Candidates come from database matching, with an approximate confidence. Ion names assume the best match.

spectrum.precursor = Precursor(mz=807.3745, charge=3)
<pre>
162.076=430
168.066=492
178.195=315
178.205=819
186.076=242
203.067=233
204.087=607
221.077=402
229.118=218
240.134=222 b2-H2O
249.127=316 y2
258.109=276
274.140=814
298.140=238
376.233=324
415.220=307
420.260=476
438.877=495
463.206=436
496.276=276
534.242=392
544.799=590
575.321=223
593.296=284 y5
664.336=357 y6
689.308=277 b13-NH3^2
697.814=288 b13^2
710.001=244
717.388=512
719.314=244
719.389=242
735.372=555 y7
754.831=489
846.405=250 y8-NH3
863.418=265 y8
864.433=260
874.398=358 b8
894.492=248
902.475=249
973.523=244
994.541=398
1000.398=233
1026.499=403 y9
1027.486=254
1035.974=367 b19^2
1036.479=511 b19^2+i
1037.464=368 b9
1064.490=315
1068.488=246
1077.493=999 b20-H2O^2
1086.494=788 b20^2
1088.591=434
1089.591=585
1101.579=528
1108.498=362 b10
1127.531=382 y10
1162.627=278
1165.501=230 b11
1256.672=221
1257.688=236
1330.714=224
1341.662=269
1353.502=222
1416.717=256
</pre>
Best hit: EKTNQASDYAGQTYQAAKDTVM
Posterior probability: 0.99
Theoretical neutral mass: 2419.0962 Da
Matched intensity: 32%
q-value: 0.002
Source protein: Uncharacterized protein (LOC112284879, A9SG80)
Position in protein: 197-218
Residues whose order the peaks leave open: E1-D8, K18-D19, V21-M22

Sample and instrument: The specimen is from Physcomitrium patens. Peptidomic mass spectrometry of the moss Physcomitrella patens was used to validate translation of small open reading frames predicted in long non-coding RNAs. Conditions of this sample: material: gametophore; extract: endogenous peptides. Take into account that no protease digestion was applied to these peptides. Mass spectrometer: Q Exactive HF. Fragmentation method: HCD.